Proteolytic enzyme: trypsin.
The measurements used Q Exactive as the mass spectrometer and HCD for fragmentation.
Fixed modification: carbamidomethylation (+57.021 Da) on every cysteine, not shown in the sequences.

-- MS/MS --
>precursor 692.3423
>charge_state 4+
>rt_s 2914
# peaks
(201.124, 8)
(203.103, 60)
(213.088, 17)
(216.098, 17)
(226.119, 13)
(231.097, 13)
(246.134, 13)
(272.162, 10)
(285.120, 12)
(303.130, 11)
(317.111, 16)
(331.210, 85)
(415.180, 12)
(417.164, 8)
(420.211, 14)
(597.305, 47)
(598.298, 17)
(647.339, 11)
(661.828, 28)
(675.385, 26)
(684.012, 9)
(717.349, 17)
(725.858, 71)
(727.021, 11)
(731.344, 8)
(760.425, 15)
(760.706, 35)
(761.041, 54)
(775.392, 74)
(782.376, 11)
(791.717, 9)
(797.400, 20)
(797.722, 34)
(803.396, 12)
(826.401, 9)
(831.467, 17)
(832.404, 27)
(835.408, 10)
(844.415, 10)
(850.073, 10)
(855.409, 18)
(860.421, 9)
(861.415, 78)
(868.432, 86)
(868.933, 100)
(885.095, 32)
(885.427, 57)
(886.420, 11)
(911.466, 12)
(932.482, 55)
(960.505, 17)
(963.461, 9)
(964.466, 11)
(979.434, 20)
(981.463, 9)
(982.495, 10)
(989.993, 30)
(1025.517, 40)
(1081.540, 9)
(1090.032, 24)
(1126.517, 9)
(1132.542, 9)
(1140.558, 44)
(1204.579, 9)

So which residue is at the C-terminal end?
Arginine, symbol R.

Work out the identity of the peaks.
331.210 [y3 +GVR], 597.305 [y10++], 661.828 [y11++ +E], 725.858 [y12++ +Q], 775.392 [y13++ +V], 868.432 [y14++ +W], 932.482 [y15++ +K], 989.993 [y16++ +D], 1025.517 [y17++ +A], 684.012 [y17+++], 1090.032 [y18++ +E], 727.021 [y18+++], 1140.558 [y19++ +T], 760.706 [y19+++], 1204.579 [y20++ +Q], 803.396 [y20+++], 832.404 [y21+++ +S], 861.415 [y22+++ +S], 885.095 [y23+++ +A], 272.162 [b3 +LAS], 717.349 [b7], 835.408 [y7-NH3], 963.461 [y8-NH3], 885.427 [b16-NH3++], 203.103 [internal TE-CO], 213.088 [internal TE-H2O], 216.098 [internal SQ], 231.097 [internal TE], 285.120 [internal SSQ-H2O], 303.130 [internal SSQ], 417.164 [internal TEAD], 761.041 [y19+++ M+1], 868.933 [y14++ M+1]

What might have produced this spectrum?
- LASSQTEADKWVQENVQSYRDGVR (very strong)

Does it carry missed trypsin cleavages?
Yes, 2: after K10 and R20.

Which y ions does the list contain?
y3, y10, y11, y12, y13, y14, y15, y16, y17, y18, y19, y20, y21, y22 and y23.